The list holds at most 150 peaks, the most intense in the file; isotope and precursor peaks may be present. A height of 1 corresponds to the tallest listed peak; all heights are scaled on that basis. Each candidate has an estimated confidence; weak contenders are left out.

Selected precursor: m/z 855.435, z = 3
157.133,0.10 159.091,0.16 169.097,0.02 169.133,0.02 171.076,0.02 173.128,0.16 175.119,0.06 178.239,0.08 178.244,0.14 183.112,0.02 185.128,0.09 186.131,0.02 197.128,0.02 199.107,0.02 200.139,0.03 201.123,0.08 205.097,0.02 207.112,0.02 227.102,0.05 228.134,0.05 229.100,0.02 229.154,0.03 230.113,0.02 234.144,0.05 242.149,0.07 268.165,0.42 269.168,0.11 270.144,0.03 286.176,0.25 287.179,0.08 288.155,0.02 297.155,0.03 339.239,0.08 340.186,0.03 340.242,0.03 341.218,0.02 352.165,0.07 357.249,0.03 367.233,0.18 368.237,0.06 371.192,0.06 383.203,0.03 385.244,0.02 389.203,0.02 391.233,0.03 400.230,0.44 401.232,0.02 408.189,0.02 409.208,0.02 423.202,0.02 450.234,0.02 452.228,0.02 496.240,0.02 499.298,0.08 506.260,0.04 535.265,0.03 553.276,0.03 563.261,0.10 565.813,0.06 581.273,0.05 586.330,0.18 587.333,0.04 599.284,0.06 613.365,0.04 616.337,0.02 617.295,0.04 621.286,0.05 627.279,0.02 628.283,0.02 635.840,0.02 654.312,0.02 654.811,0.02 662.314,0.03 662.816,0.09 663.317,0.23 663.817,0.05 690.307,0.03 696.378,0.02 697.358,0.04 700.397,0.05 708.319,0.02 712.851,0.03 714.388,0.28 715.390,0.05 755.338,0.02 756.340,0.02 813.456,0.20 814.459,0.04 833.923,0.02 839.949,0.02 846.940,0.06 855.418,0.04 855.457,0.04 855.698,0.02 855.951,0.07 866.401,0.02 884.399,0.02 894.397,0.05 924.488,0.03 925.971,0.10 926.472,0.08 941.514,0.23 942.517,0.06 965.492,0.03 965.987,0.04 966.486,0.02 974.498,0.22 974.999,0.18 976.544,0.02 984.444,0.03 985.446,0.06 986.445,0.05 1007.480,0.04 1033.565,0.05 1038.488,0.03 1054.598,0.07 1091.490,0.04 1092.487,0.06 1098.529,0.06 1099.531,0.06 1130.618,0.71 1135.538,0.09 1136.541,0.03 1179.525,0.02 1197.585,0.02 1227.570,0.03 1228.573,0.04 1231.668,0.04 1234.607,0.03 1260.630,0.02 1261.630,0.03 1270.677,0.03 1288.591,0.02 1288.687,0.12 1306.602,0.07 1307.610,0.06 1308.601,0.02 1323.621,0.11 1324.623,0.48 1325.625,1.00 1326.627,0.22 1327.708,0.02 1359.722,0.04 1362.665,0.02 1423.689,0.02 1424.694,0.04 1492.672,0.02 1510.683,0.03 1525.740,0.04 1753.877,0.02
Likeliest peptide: TVSTPMPPPVDDSWLQVQSVPAGR
Estimated probability: 0.99
Mods: none
Molecular formula: C113H178N30O36S
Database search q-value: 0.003
Protein's organism: Homo sapiens
Cleavage: one end was not made by the enzyme
Stretches of unproven order: T1-V2, P5-M6, P9-D12, S13-W14, P21-G23
Fragment matches:
159.091,Imm-W
173.128,a2
175.119,y1
183.112,b2-18
201.123,b2
268.165,int VPA
269.168,int VPA 13C
270.144,b3-18
288.155,b3
341.218,int LQV
371.192,b4-18
383.203,y4-17
389.203,b4
391.233,int PPPV
400.230,y4
401.232,y4 13C
409.208,int PPVD
423.202,int PMPP
499.298,y5
506.260,int PPPVD
586.330,y6
587.333,y6 13C
599.284,b6-18
617.295,b6
621.286,int PPPVDD
696.378,y7-18
697.358,y7-17
714.388,y7
715.390,y7 13C
813.456,y8
814.459,y8 13C
924.488,y9-17
925.971,y17^2
926.472,y17^2 13C
941.514,y9
942.517,y9 13C
965.492,y18-18^2
965.987,y18-17^2
966.486,y18-17^2 13C
974.498,y18^2
974.999,y18^2 13C
1054.598,y10
1306.602,b13-18
1307.610,b13-18 13C
1327.708,y12
1492.672,b14-18
1510.683,b14
1753.877,y16

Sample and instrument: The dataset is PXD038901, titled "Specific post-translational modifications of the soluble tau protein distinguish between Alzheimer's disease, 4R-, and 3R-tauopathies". The sample analysed here came from Homo sapiens. The proteins had been digested by trypsin. For these measurements the instrument was Orbitrap Fusion Lumos and fragmentation was done by HCD.